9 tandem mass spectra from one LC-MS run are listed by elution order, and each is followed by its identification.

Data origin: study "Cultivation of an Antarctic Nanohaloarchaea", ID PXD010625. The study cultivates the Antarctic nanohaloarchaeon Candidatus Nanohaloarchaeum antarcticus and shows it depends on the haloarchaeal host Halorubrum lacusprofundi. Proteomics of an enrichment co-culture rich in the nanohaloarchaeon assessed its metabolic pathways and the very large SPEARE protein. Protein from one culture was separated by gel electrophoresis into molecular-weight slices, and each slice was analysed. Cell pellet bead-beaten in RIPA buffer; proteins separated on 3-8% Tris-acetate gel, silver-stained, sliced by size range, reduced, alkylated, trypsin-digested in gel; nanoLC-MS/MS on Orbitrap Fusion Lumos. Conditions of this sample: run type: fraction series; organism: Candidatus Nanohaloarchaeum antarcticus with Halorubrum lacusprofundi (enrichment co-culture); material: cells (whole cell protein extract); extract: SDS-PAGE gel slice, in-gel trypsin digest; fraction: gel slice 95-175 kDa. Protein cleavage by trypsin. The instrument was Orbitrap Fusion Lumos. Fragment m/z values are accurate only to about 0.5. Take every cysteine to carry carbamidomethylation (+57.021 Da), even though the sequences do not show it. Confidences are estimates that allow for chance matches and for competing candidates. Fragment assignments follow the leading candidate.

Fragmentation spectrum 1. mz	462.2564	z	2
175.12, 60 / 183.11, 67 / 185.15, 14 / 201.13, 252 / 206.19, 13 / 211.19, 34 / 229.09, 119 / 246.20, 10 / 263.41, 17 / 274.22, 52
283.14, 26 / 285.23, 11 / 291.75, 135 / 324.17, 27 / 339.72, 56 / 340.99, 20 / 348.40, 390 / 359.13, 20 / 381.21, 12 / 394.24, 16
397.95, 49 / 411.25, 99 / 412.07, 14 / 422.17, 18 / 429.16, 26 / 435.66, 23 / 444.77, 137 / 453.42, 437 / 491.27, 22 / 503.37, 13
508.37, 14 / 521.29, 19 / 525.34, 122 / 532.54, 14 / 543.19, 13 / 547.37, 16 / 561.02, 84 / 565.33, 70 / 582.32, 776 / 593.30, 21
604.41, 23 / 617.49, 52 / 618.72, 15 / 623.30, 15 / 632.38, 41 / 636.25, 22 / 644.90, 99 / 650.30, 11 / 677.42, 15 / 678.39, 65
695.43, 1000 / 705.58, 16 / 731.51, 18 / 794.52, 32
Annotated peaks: 175.12 is y1 +R, 274.22 is y2 +V, 411.25 is y3 +H, 525.34 is y4 +N, 582.32 is y5 +G, 291.75 is y5(2+), 695.43 is y6 +L, 348.40 is y6(2+), 794.52 is y7 +V, 397.95 is y7(2+), 229.09 is b2 +EV, 565.33 is y5-17, 678.39 is y6-17, 211.19 is b2-18, 324.17 is b3-18, 632.38 is b6-18, 201.13 is a2, 453.42 is precursor-18(2+), 412.07 is y3 M+1
Candidates: {"EVLGNHVR": "99%"}
Modified residues: none
Explained intensity: 79%

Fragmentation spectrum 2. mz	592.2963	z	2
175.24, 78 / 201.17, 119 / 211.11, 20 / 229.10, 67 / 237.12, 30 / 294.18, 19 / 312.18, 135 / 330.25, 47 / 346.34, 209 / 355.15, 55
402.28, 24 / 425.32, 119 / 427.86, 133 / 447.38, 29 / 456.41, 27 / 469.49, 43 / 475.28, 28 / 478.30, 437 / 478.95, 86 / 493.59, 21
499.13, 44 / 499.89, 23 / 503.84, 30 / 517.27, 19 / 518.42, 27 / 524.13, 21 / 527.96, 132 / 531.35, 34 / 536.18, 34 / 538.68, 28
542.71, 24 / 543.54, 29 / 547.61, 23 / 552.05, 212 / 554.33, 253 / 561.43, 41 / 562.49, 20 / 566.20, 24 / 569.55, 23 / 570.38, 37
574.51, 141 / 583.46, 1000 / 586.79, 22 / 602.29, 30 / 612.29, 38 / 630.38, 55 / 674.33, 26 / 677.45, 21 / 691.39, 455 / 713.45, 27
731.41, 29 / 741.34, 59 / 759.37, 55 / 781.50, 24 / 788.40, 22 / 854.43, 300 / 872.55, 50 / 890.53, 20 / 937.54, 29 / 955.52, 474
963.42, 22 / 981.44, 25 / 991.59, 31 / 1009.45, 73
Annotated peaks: 175.24 is y1 +R, 425.32 is y3 +LH, 554.33 is y4 +E, 691.39 is y5 +H, 346.34 is y5(2+), 854.43 is y6 +Y, 427.86 is y6(2+), 955.52 is y7 +T, 478.30 is y7(2+), 527.96 is y8(2+) +V, 229.10 is b2 +EV, 330.25 is b3 +T, 630.38 is b5 +YH, 759.37 is b6 +E, 872.55 is b7 +L, 1009.45 is b8 +H, 294.18 is y2-18, 674.33 is y5-17, 937.54 is y7-18, 211.11 is b2-18, 475.28 is b4-18, 612.29 is b5-18, 741.34 is b6-18, 991.59 is b8-18, 201.17 is a2, 602.29 is a5, 731.41 is a6, 312.18 is y2 or b3-18, 583.46 is precursor-18(2+)
Candidates: {"EVTYHELHR": "99%"}
Modified residues: none
Explained intensity: 77%

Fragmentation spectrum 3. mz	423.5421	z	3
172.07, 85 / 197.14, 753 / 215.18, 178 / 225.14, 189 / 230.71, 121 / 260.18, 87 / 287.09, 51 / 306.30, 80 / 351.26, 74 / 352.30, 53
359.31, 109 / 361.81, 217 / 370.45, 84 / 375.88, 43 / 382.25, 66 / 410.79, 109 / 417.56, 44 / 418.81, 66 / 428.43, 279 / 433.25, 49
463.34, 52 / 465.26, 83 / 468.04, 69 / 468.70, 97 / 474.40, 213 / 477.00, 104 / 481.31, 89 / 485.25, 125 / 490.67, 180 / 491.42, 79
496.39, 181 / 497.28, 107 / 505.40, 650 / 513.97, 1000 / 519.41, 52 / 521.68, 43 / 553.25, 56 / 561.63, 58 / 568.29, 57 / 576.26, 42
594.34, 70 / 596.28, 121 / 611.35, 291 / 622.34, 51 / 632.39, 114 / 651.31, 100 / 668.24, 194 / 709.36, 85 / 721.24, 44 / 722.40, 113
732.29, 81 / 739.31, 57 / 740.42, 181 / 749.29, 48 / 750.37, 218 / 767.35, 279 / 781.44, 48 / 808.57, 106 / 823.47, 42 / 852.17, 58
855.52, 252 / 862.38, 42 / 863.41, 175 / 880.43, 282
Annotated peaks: 260.18 is y2 +LK, 359.31 is y3 +V, 474.40 is y4 +D, 611.35 is y5 +H, 306.30 is y5(2+), 740.42 is y6 +E, 855.52 is y7 +D, 428.43 is y7(2+), 485.25 is y8(2+) +N, 513.97 is y9(2+) +G, 505.40 is b9(2+), 594.34 is y5-17, 722.40 is y6-18, 225.14 is b2-18, 496.39 is b9-18(2+), 215.18 is a2
Candidates: {"ELGNDEHDVLK": "99%"}
Modified residues: none
Explained intensity: 44%

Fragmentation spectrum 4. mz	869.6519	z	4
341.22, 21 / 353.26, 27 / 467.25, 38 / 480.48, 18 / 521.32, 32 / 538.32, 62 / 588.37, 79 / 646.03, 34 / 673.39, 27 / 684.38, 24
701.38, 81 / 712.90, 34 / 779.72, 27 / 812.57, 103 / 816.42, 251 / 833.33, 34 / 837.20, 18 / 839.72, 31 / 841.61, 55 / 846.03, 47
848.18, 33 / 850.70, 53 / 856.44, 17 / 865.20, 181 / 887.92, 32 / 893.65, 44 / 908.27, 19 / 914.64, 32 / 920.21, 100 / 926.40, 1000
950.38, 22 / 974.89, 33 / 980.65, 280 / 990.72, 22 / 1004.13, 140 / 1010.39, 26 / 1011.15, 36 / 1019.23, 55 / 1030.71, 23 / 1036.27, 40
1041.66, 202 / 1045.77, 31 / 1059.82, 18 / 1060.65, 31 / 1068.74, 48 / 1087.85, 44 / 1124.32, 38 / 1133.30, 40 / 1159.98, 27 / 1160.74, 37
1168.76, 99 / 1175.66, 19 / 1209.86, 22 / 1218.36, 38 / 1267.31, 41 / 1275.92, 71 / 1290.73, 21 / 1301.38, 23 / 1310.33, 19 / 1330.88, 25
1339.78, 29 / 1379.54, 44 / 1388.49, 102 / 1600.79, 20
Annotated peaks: 1175.66 is y10, 1290.73 is y11 +D, 646.03 is y11(2+), 846.03 is y14(2+) +ERD, 990.72 is y17(2+) +FAA, 1019.23 is y18(2+) +G, 1068.74 is y19(2+) +V, 1133.30 is y20(2+) +E, 1168.76 is y21(2+) +A, 1218.36 is y22(2+) +V, 812.57 is y22(3+), 1275.92 is y23(2+) +D, 1339.78 is y24(2+) +Q, 1388.49 is y25(2+) +P, 1004.13 is y27(3+) +AY, 353.26 is b3 +NTH, 467.25 is b4 +N, 538.32 is b5 +A, 701.38 is b6 +Y, 926.40 is b8 +PQ, 1041.66 is b9 +D, 684.38 is b6-17, 920.21 is y25-18(3+) or y25-17(3+), 865.20 is precursor-18(4+)
Candidates: {"NTHNAYPQDVAEVGFAAERDDSENTNVAERR": "99%"}
Modified residues: none
Explained intensity: 60%

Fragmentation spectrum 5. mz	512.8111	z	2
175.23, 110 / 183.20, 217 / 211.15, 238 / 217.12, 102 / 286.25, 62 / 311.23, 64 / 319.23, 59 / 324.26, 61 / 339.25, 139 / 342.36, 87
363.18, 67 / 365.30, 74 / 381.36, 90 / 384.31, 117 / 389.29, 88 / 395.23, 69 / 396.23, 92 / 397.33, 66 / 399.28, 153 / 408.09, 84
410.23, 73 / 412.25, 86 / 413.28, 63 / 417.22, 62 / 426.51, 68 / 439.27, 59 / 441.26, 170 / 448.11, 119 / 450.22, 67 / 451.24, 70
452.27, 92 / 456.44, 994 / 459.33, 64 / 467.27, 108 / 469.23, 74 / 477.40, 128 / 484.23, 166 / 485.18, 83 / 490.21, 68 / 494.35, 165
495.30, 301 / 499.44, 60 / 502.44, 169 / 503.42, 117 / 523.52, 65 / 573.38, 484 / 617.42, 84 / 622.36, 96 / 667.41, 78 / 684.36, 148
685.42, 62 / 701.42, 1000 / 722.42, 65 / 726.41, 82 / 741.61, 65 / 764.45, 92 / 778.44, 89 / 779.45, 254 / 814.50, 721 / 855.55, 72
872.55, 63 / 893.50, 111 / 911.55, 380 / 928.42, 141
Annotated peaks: 175.23 is y1 +R, 389.29 is y3 +VD, 502.44 is y4 +L, 573.38 is y5 +A, 701.42 is y6 +Q, 814.50 is y7 +I, 911.55 is y8 +P, 456.44 is y8(2+), 211.15 is b2 +LP, 324.26 is b3 +I, 452.27 is b4 +Q, 684.36 is y6-17, 893.50 is y8-18, 183.20 is a2, 685.42 is y6-17 M+1
Candidates: {"LPIQALVDR": "99%"}
Modified residues: none
Explained intensity: 51%

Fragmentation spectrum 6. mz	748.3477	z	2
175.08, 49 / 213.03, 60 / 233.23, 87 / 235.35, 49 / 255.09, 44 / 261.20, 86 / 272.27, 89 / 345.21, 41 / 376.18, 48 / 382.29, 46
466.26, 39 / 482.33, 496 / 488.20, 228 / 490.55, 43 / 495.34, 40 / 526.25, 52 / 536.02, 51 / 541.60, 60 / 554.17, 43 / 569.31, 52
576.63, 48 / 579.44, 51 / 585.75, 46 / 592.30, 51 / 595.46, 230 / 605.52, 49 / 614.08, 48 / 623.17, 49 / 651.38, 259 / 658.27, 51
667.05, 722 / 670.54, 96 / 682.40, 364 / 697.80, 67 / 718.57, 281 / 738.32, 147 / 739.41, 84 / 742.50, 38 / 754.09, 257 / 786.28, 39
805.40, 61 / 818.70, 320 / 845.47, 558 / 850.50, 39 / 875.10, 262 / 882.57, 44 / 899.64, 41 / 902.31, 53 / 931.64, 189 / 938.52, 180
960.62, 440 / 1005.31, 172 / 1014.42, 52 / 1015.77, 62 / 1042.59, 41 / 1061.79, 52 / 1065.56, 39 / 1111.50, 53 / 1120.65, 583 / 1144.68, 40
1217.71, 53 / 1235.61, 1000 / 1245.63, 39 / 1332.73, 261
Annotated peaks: 175.08 is y1 +R, 272.27 is y2 +P, 482.33 is y4 +PL, 595.46 is y5 +L, 682.40 is y6 +S, 845.47 is y7 +Y, 960.62 is y8 +D, 1120.65 is y9 +C, 1235.61 is y10 +D, 1332.73 is y11 +P, 667.05 is y11(2+), 261.20 is b2 +YP, 376.18 is b3 +D, 651.38 is b5 +CD, 1014.42 is b8 +YSL, 1111.50 is b9 +P, 1217.71 is y10-18, 233.23 is a2
Candidates: {"YPDCDYSLPLPR": "99%"}
Modified residues: only the fixed ones
Explained intensity: 58%

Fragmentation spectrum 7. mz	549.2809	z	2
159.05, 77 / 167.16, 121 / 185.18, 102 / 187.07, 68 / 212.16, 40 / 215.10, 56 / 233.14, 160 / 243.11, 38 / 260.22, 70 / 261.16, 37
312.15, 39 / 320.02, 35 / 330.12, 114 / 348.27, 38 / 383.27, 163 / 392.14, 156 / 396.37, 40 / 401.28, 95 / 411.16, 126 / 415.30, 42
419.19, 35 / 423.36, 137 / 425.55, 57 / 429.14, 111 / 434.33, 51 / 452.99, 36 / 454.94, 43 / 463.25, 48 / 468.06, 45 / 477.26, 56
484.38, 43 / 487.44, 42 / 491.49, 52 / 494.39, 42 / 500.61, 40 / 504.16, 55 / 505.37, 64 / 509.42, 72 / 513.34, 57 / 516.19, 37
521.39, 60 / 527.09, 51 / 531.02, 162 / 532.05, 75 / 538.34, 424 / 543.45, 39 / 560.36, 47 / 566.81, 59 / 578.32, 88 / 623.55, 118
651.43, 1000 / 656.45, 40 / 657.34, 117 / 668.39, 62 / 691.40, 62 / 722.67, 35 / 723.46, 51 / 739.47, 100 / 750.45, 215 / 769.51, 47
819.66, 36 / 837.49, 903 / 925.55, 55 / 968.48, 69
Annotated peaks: 260.22 is y2 +IK, 423.36 is y3 +Y, 538.34 is y4 +D, 651.43 is y5 +I, 750.45 is y6 +V, 837.49 is y7 +S, 968.48 is y8 +M, 348.27 is b3 +EMS, 560.36 is b5 +VI, 243.11 is b2-18, 330.12 is b3-18, 429.14 is b4-18, 657.34 is b6-18, 233.14 is a2
Candidates: {"EMSVIDYIK": "99%"}
Modified residues: none
Explained intensity: 52%

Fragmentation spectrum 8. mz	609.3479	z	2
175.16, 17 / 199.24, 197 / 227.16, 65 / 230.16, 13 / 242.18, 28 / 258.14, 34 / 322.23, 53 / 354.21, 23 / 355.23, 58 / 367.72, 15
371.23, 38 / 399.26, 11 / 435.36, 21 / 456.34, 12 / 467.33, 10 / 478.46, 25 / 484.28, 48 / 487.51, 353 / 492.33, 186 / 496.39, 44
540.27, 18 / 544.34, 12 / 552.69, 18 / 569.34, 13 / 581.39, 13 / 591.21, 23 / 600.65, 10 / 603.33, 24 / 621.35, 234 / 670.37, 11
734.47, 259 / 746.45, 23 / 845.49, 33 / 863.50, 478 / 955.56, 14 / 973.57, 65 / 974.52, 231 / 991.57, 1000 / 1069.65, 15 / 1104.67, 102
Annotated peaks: 175.16 is y1 +R, 322.23 is y2 +F, 435.36 is y3 +I, 492.33 is y4 +G, 621.35 is y5 +E, 734.47 is y6 +L, 863.50 is y7 +E, 991.57 is y8 +Q, 496.39 is y8(2+), 1104.67 is y9 +I, 227.16 is b2 +II, 355.23 is b3 +Q, 484.28 is b4 +E, 603.33 is y5-18, 845.49 is y7-18, 973.57 is y8-18, 974.52 is y8-17, 487.51 is y8-18(2+), 467.33 is b4-17, 199.24 is a2
Candidates: {"IIQELEGIFR": "99%"}
Modified residues: none
Explained intensity: 90%

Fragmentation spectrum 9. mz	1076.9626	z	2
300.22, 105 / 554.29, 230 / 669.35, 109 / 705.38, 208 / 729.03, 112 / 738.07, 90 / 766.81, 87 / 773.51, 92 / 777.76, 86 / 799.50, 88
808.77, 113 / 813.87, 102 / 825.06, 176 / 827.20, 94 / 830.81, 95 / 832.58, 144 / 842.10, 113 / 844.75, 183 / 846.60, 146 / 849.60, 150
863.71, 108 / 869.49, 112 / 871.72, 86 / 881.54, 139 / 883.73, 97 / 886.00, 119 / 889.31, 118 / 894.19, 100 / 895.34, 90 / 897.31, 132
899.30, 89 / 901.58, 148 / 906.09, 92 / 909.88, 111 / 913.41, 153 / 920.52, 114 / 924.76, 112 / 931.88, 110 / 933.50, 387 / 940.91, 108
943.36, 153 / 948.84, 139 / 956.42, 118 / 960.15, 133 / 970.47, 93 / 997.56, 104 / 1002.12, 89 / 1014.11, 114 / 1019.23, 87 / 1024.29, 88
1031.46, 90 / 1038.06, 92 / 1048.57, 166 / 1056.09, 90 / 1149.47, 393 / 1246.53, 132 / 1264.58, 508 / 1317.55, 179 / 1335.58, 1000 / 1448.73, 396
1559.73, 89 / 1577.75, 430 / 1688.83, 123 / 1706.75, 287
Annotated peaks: 554.29 is y4, 669.35 is y5 +D, 933.50 is y7 +TY, 1048.57 is y8 +D, 1149.47 is y9 +T, 1264.58 is y10 +D, 1335.58 is y11 +A, 1448.73 is y12 +I, 1577.75 is y13 +E, 1706.75 is y14 +E, 300.22 is b3 +ADL, 705.38 is b6 +FEE, 1031.46 is y8-17, 1246.53 is y10-18, 1317.55 is y11-18, 1559.73 is y13-18
Candidates: {"ADLFEEIADTDTYDSYER": "99%"}
Modified residues: none
Explained intensity: 46%